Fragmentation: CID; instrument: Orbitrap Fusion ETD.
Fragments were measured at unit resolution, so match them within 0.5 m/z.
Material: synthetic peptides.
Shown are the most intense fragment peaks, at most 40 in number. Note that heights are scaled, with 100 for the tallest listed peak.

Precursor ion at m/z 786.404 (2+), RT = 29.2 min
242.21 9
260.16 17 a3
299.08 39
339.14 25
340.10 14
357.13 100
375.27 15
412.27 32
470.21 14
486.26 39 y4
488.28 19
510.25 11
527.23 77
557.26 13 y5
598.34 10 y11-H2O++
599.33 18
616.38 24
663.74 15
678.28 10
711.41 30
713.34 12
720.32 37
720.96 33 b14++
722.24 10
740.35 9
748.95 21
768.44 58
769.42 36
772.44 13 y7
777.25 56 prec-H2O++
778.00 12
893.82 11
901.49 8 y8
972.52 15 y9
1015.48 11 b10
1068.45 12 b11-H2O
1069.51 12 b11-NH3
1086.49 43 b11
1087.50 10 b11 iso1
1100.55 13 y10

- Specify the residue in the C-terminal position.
  Leucine or isoleucine, symbol L/I.

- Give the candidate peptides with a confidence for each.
  TGEALQAESQAPKEL, probability 90%